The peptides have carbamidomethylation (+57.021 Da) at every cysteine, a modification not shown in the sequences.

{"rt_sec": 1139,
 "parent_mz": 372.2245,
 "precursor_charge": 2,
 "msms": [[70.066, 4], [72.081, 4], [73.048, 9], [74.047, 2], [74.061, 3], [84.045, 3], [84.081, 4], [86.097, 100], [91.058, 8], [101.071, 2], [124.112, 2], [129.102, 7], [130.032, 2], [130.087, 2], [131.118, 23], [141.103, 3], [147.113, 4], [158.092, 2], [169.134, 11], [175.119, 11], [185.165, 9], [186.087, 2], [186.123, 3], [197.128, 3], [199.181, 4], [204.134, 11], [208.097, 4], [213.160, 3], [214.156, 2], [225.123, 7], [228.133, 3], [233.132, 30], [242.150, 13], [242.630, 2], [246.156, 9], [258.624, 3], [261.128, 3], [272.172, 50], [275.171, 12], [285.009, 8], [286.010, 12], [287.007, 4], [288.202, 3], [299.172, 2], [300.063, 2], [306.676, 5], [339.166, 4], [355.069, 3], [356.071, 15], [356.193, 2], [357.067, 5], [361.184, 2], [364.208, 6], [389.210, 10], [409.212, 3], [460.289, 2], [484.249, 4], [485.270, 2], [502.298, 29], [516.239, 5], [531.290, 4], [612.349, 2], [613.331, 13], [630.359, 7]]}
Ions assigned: y1 +K 147.113 | y2 +G 204.134 | y3 +A 275.171 | y4 +N 389.210 | y5 +I 502.298 | y6 +Q 630.359 | b2 +LQ 242.150 | y1-H2O 129.102 | y1-NH3 130.087 | y2-H2O 186.123 | y5-NH3 485.270 | y6-NH3 613.331 | b2-NH3 225.123 | a2 214.156 | internal-INA 299.172 | internal-QIN 356.193 | Q-NH3 immonium 84.045 | K-NH3 immonium 84.081 | L/I immonium 86.097 | Q immonium 101.071
Likeliest peptide: LQINAGK
Probability: 99%
Modifications: none | Monoisotopic mass: 742.4337 Da | Mass error: +1.0 ppm | Share of listed intensity explained: 44% | Bonds covered: 6 of 6 | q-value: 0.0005 | Organism: Frankia alni | Precursor neutral mass: 742.434 Da

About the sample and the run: Biological source: Frankia alni ACN14a. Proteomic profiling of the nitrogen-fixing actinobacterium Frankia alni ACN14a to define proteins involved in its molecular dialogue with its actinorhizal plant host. Sample details: strain: ACN14a. The protease used was trypsin. Measured on Q Exactive.